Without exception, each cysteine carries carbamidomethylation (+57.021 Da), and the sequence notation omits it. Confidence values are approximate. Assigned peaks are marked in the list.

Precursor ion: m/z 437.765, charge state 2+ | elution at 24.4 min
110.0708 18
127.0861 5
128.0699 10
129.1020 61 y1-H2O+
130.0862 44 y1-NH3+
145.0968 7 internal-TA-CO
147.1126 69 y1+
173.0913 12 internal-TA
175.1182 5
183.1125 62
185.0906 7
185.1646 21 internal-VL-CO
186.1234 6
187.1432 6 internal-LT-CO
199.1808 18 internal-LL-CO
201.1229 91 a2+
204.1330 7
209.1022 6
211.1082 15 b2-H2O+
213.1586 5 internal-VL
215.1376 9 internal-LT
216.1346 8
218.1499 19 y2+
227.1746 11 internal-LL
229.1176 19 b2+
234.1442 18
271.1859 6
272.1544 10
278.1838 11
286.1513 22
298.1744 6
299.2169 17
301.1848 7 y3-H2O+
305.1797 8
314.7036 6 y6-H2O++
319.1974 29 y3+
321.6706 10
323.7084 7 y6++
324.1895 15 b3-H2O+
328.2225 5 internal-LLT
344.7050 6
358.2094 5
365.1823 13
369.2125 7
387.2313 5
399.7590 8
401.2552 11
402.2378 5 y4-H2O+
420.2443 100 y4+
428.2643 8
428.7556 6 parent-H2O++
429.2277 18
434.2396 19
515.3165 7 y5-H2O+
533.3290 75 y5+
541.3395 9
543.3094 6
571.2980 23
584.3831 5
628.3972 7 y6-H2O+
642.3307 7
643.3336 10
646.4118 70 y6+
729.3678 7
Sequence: EVLLTTAK
Probability correct: 99%
Modifications: none | Elemental formula: C39H71N9O13 | Theoretical neutral mass: 873.5171 Da | Matched intensity: 65% | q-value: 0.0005 | From protein: Diacylglycerol kinase zeta (Dgkz, Q80UP3) | Location: 587-594 | Measured neutral mass: 873.515 Da

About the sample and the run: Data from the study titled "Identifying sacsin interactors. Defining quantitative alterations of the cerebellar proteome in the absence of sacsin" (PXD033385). The study covers Homo sapiens and Mus musculus. Sample conditions: strain: C57BL/6; material: cerebellum; genotype: wild type; extract: whole tissue lysate (8 M urea); method: Orbitrap Exploris 480. Digested with trypsin. Method used for fragmentation: HCD.